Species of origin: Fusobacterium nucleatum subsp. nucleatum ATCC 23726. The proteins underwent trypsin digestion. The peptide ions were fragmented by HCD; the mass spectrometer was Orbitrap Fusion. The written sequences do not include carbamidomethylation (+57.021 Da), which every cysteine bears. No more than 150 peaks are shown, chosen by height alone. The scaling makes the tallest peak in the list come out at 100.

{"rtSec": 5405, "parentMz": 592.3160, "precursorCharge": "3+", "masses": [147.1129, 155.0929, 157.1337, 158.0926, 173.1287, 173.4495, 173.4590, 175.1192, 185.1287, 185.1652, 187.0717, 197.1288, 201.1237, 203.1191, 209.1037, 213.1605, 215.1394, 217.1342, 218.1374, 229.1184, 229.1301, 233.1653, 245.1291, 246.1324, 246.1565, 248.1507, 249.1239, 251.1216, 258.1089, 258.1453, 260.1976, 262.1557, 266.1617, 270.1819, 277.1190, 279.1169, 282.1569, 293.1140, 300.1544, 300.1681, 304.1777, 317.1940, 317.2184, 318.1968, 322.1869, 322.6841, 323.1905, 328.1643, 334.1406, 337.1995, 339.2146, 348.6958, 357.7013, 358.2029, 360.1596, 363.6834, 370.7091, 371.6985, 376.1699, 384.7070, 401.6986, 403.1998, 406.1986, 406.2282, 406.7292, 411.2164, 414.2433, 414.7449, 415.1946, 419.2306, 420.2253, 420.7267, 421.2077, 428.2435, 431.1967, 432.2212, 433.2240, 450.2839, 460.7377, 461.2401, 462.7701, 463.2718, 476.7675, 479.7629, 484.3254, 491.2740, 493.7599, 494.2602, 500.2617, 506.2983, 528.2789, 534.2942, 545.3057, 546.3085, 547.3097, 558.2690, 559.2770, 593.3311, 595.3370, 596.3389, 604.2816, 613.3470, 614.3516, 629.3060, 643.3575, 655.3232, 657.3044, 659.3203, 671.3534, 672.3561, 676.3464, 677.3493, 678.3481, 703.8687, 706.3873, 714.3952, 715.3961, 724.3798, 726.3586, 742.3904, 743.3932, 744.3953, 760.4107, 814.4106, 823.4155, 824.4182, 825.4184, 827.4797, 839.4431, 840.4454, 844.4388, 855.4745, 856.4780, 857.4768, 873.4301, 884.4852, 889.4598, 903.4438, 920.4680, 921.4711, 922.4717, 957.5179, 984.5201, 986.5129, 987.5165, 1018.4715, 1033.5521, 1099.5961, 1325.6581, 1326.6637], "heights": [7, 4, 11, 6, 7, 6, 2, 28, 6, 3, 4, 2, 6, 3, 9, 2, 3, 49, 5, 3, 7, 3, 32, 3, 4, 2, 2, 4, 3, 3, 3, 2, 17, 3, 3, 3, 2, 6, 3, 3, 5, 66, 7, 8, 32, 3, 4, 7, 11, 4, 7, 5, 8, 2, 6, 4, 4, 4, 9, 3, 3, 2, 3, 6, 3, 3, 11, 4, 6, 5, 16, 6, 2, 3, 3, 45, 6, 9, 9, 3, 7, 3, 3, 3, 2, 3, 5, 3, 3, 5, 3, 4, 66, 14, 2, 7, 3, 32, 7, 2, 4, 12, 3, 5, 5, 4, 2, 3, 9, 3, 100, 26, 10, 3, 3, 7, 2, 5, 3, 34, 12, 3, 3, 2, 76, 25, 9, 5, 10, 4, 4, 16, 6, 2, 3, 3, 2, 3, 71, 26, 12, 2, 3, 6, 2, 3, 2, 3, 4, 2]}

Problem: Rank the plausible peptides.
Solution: IAHKYEIPFMLDAAR (prob. 99%)

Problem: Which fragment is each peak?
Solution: 676.35 = y6, 823.42 = y7, 920.47 = y8, 545.31 = y5, 317.19 = y3, 217.13 = b4-NH3 2+, 432.22 = y4, 742.39 = b6, 322.19 = b3, 245.13 = internal PF, 175.12 = y1, 677.35 = y6 13C, 921.47 = y8 13C, 824.42 = y7 13C, 266.16 = internal HK, 855.47 = b7, 546.31 = y5 13C, 743.39 = b6 13C, 613.35 = b5, 922.47 = y8 13C2, 157.13 = a2, 678.35 = y6 13C2, 376.17 = internal PFM, 825.42 = y7 13C2, 460.74 = y8 2+, 209.10 = internal AH, 450.28 = b4, 318.20 = y3 13C, 595.34 = b5-H2O, 558.27 = internal HKYE, 714.40 = a6, 229.13 = y2-NH3, 433.22 = y4 13C, 201.12 = internal LD-CO, 293.11 = internal YE, 415.19 = y4-NH3, 158.09 = y1-NH3, 185.13 = b2, 856.48 = b7 13C, 360.16 = internal MLD, 724.38 = b6-H2O, 827.48 = a7, 304.18 = b3-H2O, 534.29 = internal KYEI, 246.16 = y2, 604.28 = internal PFMLD, 371.70 = b6 2+, 337.20 = internal AHK, 187.07 = internal DA, 1325.66 = y11, 323.19 = b3 13C, 251.12 = internal FM-CO, 246.13 = internal PF 13C, 300.17 = y3-NH3, 528.28 = y5-NH3, 659.32 = y6-NH3, 431.20 = internal MLDA, 428.24 = b7 2+, 744.40 = b6 13C2, 476.77 = b8 2+, 279.12 = internal FM, 1099.60 = b9, 229.12 = internal LD, 559.28 = internal HKYE 13C, 406.20 = internal YEI, 903.44 = y8-NH3, 258.11 = internal DAA, 461.24 = y8 2+ 13C, 614.35 = b5 13C, 500.26 = internal AHKY, 300.15 = internal LDA, 715.40 = a6 13C, 596.34 = b5-H2O 13C, 1326.66 = y11 13C, 547.31 = y5 13C2, 421.21 = internal KYE, 403.20 = internal KYE-H2O, 857.48 = b7 13C2, 1033.55 = y9